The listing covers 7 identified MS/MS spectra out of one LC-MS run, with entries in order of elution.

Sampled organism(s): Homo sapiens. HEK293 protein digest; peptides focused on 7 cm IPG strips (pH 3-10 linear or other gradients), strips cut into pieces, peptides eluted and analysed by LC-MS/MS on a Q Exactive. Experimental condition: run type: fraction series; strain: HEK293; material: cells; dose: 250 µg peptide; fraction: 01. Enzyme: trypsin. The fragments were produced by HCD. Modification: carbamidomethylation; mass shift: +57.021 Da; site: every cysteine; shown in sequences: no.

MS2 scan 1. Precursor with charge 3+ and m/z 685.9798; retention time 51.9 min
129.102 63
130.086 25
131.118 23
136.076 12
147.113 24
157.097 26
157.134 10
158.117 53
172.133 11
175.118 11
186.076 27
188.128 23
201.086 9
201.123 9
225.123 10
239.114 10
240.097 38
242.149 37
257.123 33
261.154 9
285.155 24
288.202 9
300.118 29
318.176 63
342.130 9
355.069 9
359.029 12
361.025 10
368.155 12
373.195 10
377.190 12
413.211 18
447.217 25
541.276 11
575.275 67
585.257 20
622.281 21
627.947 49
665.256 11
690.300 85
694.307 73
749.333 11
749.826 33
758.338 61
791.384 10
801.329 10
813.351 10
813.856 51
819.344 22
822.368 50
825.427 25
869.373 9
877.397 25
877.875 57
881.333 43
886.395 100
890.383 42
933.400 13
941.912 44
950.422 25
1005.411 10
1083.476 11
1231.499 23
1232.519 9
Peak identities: 147.11 y(1) | 261.15 y(3) | 318.18 y(4) | 447.22 y(5) | 575.28 y(7) | 690.30 y(8) | 819.34 y(9) | 890.38 y(10) | 1005.41 y(11) | 1231.50 y(13) | 694.31 y(14)++ | 758.34 y(15)++ | 822.37 y(16)++ | 886.40 y(17)++ | 950.42 y(18)++ | 157.10 b(1) | 285.16 b(2) | 413.21 b(3) | 541.28 b(4) | 825.43 b(6) | 130.09 y(1)-NH3 | 801.33 y(9)-H2O | 749.33 y(15)-H2O++ | 749.83 y(15)-NH3++ | 813.35 y(16)-H2O++ | 813.86 y(16)-NH3++ | 877.40 y(17)-H2O++ | 877.88 y(17)-NH3++ | 941.91 y(18)-NH3++ | 129.10 a(1) | 201.09 int(AE) | 257.12 int(QQ) | 342.13 int(PED)
Rank 1: (+43.01)-LQQQQRPEDAEDGAEGGGK (confidence 0.99)
Molecular formula: C81H130N28O35
Share of listed intensity explained: 67%
Residues the ladder does not order: P7-E8, G13-A14

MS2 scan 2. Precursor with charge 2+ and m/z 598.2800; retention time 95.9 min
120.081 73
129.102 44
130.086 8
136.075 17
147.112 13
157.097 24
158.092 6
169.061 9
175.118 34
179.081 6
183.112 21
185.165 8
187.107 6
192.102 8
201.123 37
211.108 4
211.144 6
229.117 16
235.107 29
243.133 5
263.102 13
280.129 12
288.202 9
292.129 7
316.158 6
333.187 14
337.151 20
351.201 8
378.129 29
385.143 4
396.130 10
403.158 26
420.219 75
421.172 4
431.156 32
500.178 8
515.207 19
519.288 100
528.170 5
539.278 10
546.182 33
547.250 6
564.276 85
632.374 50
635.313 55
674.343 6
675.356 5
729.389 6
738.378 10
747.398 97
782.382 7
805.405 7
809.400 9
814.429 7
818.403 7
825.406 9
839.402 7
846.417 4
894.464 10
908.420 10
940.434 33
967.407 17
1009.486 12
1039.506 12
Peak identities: 175.12 y(1) | 333.19 y(3) | 420.22 y(4) | 519.29 y(5) | 632.37 y(6) | 747.40 y(7) | 894.46 y(8) | 1009.49 y(9) | 158.09 y(1)-NH3 | 316.16 y(3)-NH3 | 729.39 y(7)-H2O | 169.06 b(2)-H2O | 431.16 b(4)-H2O | 546.18 b(5)-H2O | 187.11 int(VS) | 201.12 int(DI-CO) | 229.12 int(DI) | 235.11 int(N(+0.98)F-CO) | 263.10 int(N(+0.98)F) | 378.13 int(N(+0.98)FD) | 120.08 Imm-F
Rank 1: EGN(+0.98)FDIVSGTR (confidence 0.99)
Molecular formula: C50H78N14O20
Share of listed intensity explained: 53%
Residues the ladder does not order: E1-G2, G9-T10

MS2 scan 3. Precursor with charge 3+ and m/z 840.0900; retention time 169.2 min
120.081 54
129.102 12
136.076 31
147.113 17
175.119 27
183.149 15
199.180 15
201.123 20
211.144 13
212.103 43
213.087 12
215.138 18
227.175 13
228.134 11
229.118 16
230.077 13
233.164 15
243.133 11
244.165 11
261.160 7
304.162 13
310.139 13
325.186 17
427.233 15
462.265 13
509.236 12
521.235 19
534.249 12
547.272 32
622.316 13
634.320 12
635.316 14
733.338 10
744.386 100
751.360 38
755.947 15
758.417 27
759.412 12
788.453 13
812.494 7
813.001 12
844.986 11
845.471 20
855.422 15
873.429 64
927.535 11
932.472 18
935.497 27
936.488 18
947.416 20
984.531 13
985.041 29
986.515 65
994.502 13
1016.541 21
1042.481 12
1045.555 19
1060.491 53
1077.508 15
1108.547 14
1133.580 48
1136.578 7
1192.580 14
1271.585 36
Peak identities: 175.12 y(1) | 304.16 y(2) | 534.25 y(4) | 744.39 y(6) | 873.43 y(7) | 986.52 y(8) | 1133.58 y(9) | 211.14 b(2) | 622.32 b(7) | 751.36 b(8) | 1060.49 b(11) | 1271.59 b(13) | 855.42 y(7)-H2O | 1042.48 b(11)-H2O | 183.15 a(2) | 212.10 int(PN) | 213.09 int(PD) | 215.14 int(IT) | 228.13 int(NL) | 233.16 int(LF-CO) | 243.13 int(IE) | 261.16 int(LF) | 310.14 int(PPD) | 325.19 int(PNL) | 509.24 int(PPAAGD) | 521.24 int(PPDPN) | 634.32 int(PPDPNL) | 120.08 Imm-F
Rank 1: LPPAAGDEPPDPNLFIEPITEER at M+1 (confidence 0.90)
Molecular formula: C113H173N27O38
Share of listed intensity explained: 57%
Residues the ladder does not order: L1-P2, P3-D7, P9-D11, P12-N13, P18-I19, T20-E21

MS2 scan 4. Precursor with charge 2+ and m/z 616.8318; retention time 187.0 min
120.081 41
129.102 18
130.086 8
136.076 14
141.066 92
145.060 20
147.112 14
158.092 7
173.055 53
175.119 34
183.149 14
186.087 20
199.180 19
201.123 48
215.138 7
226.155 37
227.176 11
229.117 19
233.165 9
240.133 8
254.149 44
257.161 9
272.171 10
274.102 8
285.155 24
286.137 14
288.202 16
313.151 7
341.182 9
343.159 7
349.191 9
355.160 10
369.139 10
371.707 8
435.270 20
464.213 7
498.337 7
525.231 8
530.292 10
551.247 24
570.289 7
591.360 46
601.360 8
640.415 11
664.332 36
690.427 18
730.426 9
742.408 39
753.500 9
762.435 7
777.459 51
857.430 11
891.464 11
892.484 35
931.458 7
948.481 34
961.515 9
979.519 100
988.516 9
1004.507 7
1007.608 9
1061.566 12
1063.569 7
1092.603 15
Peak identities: 175.12 y(1) | 288.20 y(2) | 435.27 y(3) | 591.36 y(5) | 690.43 y(6) | 777.46 y(7) | 892.48 y(8) | 979.52 y(9) | 1092.60 y(10) | 141.07 b(1) | 254.15 b(2) | 341.18 b(3) | 158.09 y(1)-NH3 | 961.52 y(9)-H2O | 525.23 b(5)-H2O | 226.16 a(2) | 201.12 int(IS) | 120.08 Imm-F
Rank 1: (+43.01)-PISDSVGVFLR (confidence 0.99)
Molecular formula: C55H89N15O17
Share of listed intensity explained: 50%
Residues the ladder does not order: G7-V8

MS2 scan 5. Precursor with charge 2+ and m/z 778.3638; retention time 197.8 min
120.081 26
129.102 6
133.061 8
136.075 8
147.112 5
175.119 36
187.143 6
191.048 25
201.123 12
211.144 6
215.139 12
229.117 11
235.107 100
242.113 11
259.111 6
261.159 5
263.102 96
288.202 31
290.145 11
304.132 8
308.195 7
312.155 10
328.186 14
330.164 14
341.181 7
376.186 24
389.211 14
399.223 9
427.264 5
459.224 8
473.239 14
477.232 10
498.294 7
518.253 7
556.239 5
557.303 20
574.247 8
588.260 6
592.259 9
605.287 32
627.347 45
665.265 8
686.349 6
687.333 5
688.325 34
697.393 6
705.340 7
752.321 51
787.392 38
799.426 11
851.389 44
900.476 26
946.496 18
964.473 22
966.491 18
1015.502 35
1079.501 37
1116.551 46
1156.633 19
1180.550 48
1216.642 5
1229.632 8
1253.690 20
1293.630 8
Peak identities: 175.12 y(1) | 290.15 y(2) | 389.21 y(3) | 518.25 y(4) | 605.29 y(5) | 752.32 y(6) | 851.39 y(7) | 964.47 y(8) | 1079.50 y(9) | 1180.55 y(10) | 1293.63 y(11) | 263.10 b(2) | 376.19 b(3) | 477.23 b(4) | 592.26 b(5) | 705.34 b(6) | 588.26 y(5)-NH3 | 688.33 y(6)-CH4SO | 787.39 y(7)-CH4SO | 900.48 y(8)-CH4SO | 1015.50 y(9)-CH4SO | 1116.55 y(10)-CH4SO | 1229.63 y(11)-CH4SO | 459.22 b(4)-H2O | 574.25 b(5)-H2O | 687.33 b(6)-H2O | 235.11 a(2) | 187.14 int(LT-CO) | 201.12 int(DL-CO) | 215.14 int(LT) | 229.12 int(DL) | 261.16 int(FL) | 312.16 int(LTD-H2O) | 328.19 int(DLV) | 330.16 int(LTD) | 120.08 Imm-F
Rank 1: DFLTDLVM(+15.99)SEVDR (confidence 0.99)
Molecular formula: C66H106N16O25S
Share of listed intensity explained: 72%
Residues the ladder does not order: D1-F2

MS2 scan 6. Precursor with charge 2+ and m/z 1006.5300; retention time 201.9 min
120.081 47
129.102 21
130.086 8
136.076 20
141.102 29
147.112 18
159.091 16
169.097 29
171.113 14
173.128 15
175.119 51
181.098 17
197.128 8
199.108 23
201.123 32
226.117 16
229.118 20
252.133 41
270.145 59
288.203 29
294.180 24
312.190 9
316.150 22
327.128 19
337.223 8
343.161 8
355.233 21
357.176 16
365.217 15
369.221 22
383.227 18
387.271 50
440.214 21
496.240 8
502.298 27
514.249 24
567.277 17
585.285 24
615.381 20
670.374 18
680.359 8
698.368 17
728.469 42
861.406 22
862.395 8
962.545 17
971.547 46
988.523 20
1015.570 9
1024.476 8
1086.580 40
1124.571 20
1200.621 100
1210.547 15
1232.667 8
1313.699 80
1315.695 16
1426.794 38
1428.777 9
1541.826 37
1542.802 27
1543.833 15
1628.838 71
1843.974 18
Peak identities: 175.12 y(1) | 288.20 y(2) | 387.27 y(3) | 502.30 y(4) | 615.38 y(5) | 728.47 y(6) | 971.55 y(8) | 1086.58 y(9) | 1200.62 y(10) | 1313.70 y(11) | 1426.79 y(12) | 1541.83 y(13) | 1628.84 y(14) | 169.10 b(2) | 270.15 b(3) | 383.23 b(4) | 585.29 b(6) | 698.37 b(7) | 252.13 b(3)-H2O | 365.22 b(4)-H2O | 567.28 b(6)-H2O | 680.36 b(7)-H2O | 141.10 a(2) | 355.23 a(4) | 670.37 a(7) | 171.11 int(PT-CO) | 173.13 int(IS-CO) | 181.10 int(PT-H2O) | 199.11 int(PT) | 201.12 int(IS) | 229.12 int(DL) | 294.18 int(PTI-H2O) | 312.19 int(PTI) | 316.15 int(ISD) | 343.16 int(LND) | 357.18 int(QDL) | 514.25 int(PTISD)
Rank 1: APTISDLLNDQDLLDVIR at M+1 (confidence 0.90)
Molecular formula: C87H147N23O31
Share of listed intensity explained: 72%
Residues the ladder does not order: A1-P2, Q11-D12

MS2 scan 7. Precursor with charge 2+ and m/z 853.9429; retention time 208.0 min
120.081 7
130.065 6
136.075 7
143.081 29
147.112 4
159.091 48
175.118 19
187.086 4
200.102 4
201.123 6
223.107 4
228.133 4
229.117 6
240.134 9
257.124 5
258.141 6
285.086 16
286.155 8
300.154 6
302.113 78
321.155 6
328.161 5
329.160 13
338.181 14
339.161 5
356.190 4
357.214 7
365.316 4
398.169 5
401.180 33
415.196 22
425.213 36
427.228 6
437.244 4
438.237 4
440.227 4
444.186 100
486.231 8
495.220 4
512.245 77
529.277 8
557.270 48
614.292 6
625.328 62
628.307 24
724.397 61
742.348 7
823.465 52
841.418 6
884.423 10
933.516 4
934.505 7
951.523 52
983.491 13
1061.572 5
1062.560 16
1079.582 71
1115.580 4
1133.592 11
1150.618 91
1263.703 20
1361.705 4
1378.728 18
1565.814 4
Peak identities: 175.12 y(1) | 338.18 y(2) | 425.21 y(3) | 512.25 y(4) | 625.33 y(5) | 724.40 y(6) | 823.47 y(7) | 951.52 y(8) | 1079.58 y(9) | 1150.62 y(10) | 1263.70 y(11) | 1378.73 y(12) | 143.08 b(1) | 329.16 b(2) | 444.19 b(3) | 557.27 b(4) | 628.31 b(5) | 884.42 b(7) | 983.49 b(8) | 321.16 y(2)-NH3 | 495.22 y(4)-NH3 | 933.52 y(8)-H2O | 934.51 y(8)-NH3 | 1061.57 y(9)-H2O | 1062.56 y(9)-NH3 | 1133.59 y(10)-NH3 | 1361.71 y(12)-NH3 | 529.28 a(4) | 200.10 int(AQ) | 201.12 int(LS) | 228.13 int(QV) | 229.12 int(DL) | 257.12 int(QQ) | 300.15 int(DLA) | 302.11 int(WD) | 328.16 int(AQQ) | 356.19 int(QQV) | 415.20 int(WDL) | 427.23 int(AQQV) | 486.23 int(WDLA) | 136.08 Imm-Y | 159.09 Imm-W
Rank 1: (+43.01)-VWDLAQQVVLSSYR (confidence 0.99)
Molecular formula: C77H119N21O23
Share of listed intensity explained: 88%
Residues the ladder does not order: none